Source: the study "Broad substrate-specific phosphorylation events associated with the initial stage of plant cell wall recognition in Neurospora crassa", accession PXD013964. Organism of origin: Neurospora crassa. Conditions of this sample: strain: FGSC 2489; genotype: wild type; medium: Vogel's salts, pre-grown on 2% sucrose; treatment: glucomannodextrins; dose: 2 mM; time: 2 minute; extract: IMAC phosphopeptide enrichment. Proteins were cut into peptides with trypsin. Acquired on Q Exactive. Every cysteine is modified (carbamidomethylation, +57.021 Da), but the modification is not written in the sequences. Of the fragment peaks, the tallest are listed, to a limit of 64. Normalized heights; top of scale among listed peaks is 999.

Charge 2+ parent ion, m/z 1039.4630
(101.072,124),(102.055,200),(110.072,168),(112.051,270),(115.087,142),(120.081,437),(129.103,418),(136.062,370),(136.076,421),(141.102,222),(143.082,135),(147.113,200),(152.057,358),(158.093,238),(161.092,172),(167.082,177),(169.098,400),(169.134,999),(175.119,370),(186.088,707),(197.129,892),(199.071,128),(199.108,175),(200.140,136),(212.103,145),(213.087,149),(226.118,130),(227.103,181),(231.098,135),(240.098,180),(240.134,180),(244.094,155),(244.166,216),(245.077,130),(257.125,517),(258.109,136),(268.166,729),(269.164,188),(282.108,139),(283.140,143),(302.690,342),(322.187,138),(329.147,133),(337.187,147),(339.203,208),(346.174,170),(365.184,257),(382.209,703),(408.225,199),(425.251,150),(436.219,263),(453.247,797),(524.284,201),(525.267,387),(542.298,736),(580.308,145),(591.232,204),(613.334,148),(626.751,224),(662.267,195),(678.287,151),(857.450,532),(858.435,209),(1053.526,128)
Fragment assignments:
y2 161.092
y4 346.174
y6 542.298
y7 613.334
b2 200.140
b6 678.287
b11++ 591.232
b12++ 626.751
b13++ 662.267
y2-H2O 143.082
y3-H2O 257.125
y3-NH3 258.109
y4-NH3 329.147
y6-NH3 525.267
b3-H3PO4 269.164
b6-H3PO4 580.308
imm E 102.055
Match: KAS[Phospho]PDVEMADGAAAAAPVANAA - 90%
Mods: phosphorylation on S3
Calculated mass: 2076.9187 Da
Precursor mass error: -3.5 ppm
Bonds covered: 9 of 21
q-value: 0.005
Organism: Neurospora crassa
Order not fixed by the main ion series: K1-A2, S3-V6, E7-G11, P17-V18, A19-N20